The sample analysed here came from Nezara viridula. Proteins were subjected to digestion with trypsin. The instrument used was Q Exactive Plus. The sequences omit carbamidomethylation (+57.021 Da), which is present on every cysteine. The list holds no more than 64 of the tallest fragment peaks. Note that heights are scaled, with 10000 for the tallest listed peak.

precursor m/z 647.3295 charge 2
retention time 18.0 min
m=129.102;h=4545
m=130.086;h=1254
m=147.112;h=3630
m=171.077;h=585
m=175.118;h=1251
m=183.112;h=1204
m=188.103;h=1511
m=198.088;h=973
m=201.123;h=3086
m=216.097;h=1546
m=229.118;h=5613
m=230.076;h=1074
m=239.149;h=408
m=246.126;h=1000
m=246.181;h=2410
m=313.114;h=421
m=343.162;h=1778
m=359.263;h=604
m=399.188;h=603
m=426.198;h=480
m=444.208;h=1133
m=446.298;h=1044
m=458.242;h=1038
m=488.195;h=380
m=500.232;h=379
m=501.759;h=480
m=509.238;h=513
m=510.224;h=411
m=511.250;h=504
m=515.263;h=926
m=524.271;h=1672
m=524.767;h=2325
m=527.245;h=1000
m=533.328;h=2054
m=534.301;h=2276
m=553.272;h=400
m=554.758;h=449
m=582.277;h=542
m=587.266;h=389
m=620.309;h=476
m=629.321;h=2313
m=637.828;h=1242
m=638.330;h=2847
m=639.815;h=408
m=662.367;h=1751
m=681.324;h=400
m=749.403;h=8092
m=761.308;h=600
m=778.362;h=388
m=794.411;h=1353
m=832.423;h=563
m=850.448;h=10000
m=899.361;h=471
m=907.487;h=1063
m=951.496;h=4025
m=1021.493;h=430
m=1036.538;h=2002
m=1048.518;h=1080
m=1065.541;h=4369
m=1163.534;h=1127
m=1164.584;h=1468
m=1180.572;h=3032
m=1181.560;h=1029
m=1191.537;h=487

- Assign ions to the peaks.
  147.112  y1
246.181  y2
359.263  y3
446.298  y4
533.328  y5
662.367  y6
749.403  y7
850.448  y8
951.496  y9
1065.541  y10
1180.572  y11
229.118  b2
343.162  b3
444.208  b4
129.102  y1-H2O
130.086  y1-NH3
1048.518  y10-NH3
524.271  y10-H2O²⁺
1163.534  y11-NH3
582.277  y11-NH3²⁺
426.198  b4-H2O
527.245  b5-H2O
201.123  a2
638.330  precursor-H2O²⁺
188.103  NT-CO internal
198.088  NT-H2O internal
216.097  NT internal
230.076  DN internal

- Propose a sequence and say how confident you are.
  {"LDNTTSESSIVK": "99%"}

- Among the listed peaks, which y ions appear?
  y1, y2, y3, y4, y5, y6, y7, y8, y9, y10 and y11.